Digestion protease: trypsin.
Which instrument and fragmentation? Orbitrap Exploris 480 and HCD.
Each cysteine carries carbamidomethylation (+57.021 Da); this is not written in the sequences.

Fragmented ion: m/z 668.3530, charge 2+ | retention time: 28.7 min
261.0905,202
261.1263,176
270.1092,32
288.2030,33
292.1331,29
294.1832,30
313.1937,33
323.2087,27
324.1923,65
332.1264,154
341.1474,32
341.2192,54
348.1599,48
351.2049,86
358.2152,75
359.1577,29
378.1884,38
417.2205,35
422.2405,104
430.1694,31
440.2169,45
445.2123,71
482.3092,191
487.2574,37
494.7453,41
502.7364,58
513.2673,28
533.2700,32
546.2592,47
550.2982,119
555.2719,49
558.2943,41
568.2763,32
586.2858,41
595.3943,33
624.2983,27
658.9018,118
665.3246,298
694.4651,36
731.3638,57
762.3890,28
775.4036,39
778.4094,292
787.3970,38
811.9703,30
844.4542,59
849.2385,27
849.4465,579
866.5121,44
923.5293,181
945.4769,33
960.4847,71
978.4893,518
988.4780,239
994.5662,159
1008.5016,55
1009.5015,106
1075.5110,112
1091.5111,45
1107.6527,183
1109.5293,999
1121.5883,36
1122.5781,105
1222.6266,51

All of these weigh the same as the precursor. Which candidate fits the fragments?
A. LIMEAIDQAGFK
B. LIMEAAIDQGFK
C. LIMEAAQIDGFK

A = LIMEAIDQAGFK.

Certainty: 0.99
Ion assignments: {"y2": 294.1832, "y3": 351.2049, "y4": 422.2405, "y5": 550.2982, "y6": 665.3246, "y7": 778.4094, "y8": 849.4465, "y9": 978.4893, "y10": 1109.5293, "y10(2+)": 555.2719, "y11": 1222.6266, "b3": 358.2152, "b4": 487.2574, "b5": 558.2943, "y5-NH3": 533.2700, "y9-H2O": 960.4847, "y10-H2O": 1091.5111, "y10-H2O(2+)": 546.2592, "internal-ME": 261.0905, "internal-MEA": 332.1264, "internal-IMEA": 445.2123}